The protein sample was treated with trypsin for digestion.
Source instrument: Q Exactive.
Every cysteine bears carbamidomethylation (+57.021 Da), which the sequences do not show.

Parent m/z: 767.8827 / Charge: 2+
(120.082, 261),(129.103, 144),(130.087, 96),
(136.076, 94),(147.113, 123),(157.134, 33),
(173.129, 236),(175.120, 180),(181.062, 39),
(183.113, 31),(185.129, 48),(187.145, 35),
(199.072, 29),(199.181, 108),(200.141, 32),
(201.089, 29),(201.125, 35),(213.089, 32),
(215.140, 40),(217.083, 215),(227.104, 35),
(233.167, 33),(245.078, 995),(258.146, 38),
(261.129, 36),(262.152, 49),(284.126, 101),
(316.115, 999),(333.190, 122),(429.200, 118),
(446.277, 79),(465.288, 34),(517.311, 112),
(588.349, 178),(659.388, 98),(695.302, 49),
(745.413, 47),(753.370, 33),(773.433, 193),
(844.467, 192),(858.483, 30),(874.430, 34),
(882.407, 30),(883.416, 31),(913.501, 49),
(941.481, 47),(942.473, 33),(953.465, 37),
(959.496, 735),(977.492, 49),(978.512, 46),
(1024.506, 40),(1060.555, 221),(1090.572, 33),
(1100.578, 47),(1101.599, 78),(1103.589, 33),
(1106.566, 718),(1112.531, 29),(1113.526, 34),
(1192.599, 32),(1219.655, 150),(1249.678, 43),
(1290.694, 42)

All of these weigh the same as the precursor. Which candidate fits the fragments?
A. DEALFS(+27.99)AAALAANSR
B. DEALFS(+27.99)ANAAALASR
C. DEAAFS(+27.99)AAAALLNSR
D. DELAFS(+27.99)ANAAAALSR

B - DEALFS(+27.99)ANAAALASR.

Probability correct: 0.90
Ions assigned: y1 +R at 175.12 | y2 +S at 262.15 | y3 +A at 333.19 | y4 +L at 446.28 | y5 +A at 517.31 | y6 +A at 588.35 | y7 +A at 659.39 | y8 +N at 773.43 | y9 +A at 844.47 | y10 +S(+27.99) at 959.50 | y11 +F at 1106.57 | y12 +L at 1219.66 | y13 +A at 1290.69 | b2 +DE at 245.08 | b3 +A at 316.12 | b4 +L at 429.20 | y10-H2O at 941.48 | y10-NH3 at 942.47 | a2 at 217.08 | int(AL-CO) at 157.13 | int(AL) at 185.13 | int(EA) at 201.09 | F immonium at 120.08